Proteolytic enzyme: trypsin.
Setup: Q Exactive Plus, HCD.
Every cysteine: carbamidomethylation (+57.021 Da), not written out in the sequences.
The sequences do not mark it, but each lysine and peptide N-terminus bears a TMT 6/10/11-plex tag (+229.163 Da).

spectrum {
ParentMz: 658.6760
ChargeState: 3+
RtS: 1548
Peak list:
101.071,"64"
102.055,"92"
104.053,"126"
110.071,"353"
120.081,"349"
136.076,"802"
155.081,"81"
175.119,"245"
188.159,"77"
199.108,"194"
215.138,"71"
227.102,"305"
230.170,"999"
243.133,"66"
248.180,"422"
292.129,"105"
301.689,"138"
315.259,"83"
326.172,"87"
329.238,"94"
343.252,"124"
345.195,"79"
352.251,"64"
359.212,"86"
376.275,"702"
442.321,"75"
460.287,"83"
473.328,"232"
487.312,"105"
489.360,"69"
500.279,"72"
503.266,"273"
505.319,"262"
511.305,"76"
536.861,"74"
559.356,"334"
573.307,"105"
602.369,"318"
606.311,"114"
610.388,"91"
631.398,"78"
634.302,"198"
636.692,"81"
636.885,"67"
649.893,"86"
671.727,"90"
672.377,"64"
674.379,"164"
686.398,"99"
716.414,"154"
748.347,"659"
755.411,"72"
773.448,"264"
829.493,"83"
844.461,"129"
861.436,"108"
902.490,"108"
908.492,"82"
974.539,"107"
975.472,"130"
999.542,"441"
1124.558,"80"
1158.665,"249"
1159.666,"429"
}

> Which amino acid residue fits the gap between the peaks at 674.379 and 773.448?
Subtraction gives 99.069, which matches the residue mass of valine (V) (99.068).

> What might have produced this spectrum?
ESGMNLNPEVDGTLIR
Conf.: almost certain

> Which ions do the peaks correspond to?
102.055 -> imm(E); 104.053 -> imm(M); 175.119 -> y(1)+; 230.170 -> cleaved tag; 326.172 -> internal PEV; 359.212 -> b(1)+; 500.279 -> y(9)++; 503.266 -> b(3)+; 559.356 -> y(5)+; 606.311 -> a(4)+; 634.302 -> b(4)+; 674.379 -> y(6)+; 748.347 -> b(5)+; 773.448 -> y(7)+; 861.436 -> b(6)+; 902.490 -> y(8)+; 975.472 -> b(7)+; 999.542 -> y(9)+

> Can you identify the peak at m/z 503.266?
What appears at m/z 503.266 is b(3)+, namely the first 3 residues (ESG), charge 1+.

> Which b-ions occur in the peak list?
b1, b3, b4, b5, b6 and b7.